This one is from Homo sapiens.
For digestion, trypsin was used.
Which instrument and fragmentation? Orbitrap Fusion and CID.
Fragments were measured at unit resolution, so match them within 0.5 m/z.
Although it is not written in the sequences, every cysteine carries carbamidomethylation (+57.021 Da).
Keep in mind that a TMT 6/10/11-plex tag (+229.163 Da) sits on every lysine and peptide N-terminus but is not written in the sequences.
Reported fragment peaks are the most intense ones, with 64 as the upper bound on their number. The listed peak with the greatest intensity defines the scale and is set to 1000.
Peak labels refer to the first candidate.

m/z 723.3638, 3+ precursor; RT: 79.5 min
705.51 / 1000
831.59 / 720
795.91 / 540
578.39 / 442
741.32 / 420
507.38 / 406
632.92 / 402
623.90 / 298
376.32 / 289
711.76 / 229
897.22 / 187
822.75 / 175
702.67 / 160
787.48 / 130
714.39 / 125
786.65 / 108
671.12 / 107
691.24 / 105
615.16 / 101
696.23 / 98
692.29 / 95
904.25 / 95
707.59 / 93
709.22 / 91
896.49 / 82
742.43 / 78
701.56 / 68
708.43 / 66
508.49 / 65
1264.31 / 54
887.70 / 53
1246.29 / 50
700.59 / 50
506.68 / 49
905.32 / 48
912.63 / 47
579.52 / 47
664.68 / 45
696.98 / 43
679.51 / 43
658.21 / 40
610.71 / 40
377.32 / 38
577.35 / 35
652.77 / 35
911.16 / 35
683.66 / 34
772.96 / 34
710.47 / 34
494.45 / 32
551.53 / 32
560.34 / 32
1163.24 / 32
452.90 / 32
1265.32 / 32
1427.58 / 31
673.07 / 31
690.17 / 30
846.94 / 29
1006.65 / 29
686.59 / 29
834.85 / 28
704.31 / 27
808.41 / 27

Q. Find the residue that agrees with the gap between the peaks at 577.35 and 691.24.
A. Peak-to-peak difference 113.89; matches asparagine (N), residue mass 114.04.

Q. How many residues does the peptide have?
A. The peptide has 14 residues.

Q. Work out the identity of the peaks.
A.
mz,ion
376.32,y1
377.32,y1 iso1
452.90,y5++
507.38,y2
508.49,y2 iso1
577.35,b3
578.39,y3
579.52,y3 iso1
623.90,b9-H2O++
632.92,b9++
691.24,b4
705.51,b10-H2O++
714.39,b10++
741.32,y4
742.43,y4 iso1
795.91,b11++
822.75,b12-H2O++ or b12-NH3++
831.59,b12++
897.22,b13++
904.25,y5 or y13-H2O++
1427.58,b10

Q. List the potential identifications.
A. LAYNENDNTYYAMK (confidence 0.99)

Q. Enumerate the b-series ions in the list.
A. b3, b4, b9, b10, b11, b12 and b13.

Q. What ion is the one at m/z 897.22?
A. That peak, m/z 897.22, is b13++: the first 13 residues (LAYNENDNTYYAM), charge 2+.

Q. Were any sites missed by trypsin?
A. There are none.